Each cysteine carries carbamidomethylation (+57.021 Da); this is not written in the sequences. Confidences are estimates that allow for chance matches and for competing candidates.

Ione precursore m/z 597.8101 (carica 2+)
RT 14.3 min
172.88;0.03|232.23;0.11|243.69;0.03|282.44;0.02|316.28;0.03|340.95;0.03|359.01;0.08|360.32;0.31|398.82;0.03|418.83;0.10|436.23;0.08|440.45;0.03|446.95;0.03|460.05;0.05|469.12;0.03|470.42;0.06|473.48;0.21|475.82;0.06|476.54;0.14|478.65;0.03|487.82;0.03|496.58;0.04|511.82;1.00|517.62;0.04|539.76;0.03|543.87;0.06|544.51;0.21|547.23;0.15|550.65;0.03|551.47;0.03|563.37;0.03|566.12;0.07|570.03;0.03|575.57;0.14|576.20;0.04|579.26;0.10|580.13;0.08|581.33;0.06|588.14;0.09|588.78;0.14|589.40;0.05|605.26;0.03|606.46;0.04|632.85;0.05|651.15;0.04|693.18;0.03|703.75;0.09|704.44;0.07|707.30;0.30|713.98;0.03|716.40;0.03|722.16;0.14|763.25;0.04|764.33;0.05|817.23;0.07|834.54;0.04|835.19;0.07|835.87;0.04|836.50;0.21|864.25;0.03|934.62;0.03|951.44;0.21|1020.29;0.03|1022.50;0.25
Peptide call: TAADEYAIKGR (confident)
PTMs: none; Error: +1.3 ppm; Intensity explained: 63%; Bonds covered: 9 of 10; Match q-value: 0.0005; Protein: DNA gyrase subunit A (gyrA, A0A2T5IIJ2); Location: 728-738; Taxon: Trichococcus patagoniensis; Order not fixed by the main ion series: G10-R11
Assigned peaks:
y9 2+: 511.82
y3: 360.32
y6: 707.30
y9: 1022.50
y8: 951.44
y4: 473.48
y7: 836.50
y5: 544.51
y10 2+: 547.23
y8 2+: 476.54
b7: 722.16
precursor-H2O 2+: 588.78
y2: 232.23
y7 2+: 418.83
b4: 359.01
b8-H2O: 817.23
b6: 651.15

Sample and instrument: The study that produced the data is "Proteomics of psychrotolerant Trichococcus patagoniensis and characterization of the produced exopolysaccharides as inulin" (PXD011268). Sample species: Trichococcus patagoniensis. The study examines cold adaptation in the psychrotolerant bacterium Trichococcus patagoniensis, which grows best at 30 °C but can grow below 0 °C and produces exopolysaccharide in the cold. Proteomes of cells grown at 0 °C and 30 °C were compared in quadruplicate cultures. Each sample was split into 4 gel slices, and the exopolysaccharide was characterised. Conditions of this sample: strain: DSM 18806T; material: cells; treatment: growth at 30 °C; extract: French press lysate, in-gel tryptic digest; fraction: gel slice a. Digestion: trypsin. MS instrument: LTQ Orbitrap | fragmentation: CID. Fragment m/z values are accurate only to about 0.5.